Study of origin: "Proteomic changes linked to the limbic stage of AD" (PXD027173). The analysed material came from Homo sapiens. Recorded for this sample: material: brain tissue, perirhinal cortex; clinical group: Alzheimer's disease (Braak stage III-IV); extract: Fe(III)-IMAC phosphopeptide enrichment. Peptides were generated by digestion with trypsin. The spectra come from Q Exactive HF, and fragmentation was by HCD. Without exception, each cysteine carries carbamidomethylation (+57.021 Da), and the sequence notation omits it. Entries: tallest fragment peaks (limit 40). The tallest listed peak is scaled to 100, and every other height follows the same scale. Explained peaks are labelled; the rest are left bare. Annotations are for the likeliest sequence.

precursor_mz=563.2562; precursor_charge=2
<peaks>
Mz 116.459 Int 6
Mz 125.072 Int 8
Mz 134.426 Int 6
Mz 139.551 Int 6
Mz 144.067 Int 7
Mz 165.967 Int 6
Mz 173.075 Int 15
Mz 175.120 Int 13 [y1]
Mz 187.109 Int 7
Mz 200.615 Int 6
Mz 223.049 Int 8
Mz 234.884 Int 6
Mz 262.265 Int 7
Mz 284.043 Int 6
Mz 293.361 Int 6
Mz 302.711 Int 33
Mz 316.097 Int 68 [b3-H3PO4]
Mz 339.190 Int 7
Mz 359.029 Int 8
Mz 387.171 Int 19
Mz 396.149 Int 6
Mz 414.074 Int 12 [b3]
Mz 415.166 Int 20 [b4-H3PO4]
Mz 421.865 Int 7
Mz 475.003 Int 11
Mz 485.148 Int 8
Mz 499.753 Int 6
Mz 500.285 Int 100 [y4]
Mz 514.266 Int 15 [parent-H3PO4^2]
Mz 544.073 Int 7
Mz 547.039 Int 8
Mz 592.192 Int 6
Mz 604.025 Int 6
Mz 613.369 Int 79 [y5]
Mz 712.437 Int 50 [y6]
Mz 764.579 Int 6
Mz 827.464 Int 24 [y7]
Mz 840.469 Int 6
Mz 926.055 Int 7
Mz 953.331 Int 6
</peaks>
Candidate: S(+79.97)MDVLPLDR (confidence 99%)
PTMs: phosphorylation on S1; Molecular formula: C44H77N12O18PS; Theoretical neutral mass: 1124.4937 Da; Precursor error: +3.7 ppm; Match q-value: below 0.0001; From protein: Receptor-type tyrosine-protein phosphatase T (PTPRT, O14522); Location: 1208-1216; Measured neutral mass: 1124.498 Da